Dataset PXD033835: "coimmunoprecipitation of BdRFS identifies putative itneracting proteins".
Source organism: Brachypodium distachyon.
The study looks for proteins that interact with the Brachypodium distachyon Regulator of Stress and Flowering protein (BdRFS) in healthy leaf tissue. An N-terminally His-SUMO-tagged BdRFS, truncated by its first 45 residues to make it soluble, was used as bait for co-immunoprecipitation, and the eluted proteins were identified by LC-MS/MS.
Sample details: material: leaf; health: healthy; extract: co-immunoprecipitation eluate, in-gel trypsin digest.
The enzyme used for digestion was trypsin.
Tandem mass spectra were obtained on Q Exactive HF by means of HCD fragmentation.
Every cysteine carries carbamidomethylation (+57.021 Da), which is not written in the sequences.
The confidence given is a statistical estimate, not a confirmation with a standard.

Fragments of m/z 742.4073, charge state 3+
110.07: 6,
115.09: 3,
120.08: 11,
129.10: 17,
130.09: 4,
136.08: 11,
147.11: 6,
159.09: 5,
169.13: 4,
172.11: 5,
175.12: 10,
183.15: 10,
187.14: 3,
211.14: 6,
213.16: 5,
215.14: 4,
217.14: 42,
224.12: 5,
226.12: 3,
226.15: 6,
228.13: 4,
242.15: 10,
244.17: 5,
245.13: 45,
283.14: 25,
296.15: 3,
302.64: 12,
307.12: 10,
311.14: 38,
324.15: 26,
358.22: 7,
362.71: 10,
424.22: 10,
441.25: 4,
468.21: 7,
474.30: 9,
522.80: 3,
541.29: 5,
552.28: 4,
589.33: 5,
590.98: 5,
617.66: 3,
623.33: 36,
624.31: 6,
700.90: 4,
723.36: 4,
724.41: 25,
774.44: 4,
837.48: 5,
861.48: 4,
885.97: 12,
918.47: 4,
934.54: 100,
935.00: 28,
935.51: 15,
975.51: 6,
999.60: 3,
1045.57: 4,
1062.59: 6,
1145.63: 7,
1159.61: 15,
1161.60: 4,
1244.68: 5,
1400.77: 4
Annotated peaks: b2 at 245.13, a2 at 217.14, y19^3 at 623.33, y18^2 at 885.97, y1 at 175.12, y4 at 474.30, PPSAD internal at 468.21, b3 at 358.22, y11 at 1145.63, b11-H2O at 1062.59, y9 at 975.51, y12 at 1244.68, y5 at 589.33, y14^2 at 700.90, y8 at 861.48, y7 at 774.44, y14 at 1400.77
Peptide: MLLPPSADGVVGLNSGKDSLVR
Certainty: 99%
Modifications: none
Theoretical neutral mass: 2224.1886 Da
Mass error: +5.2 ppm
Matched intensity: 30%
Bonds covered: 12 of 21
Taxon: Brachypodium distachyon
Precursor neutral mass: 2224.200 Da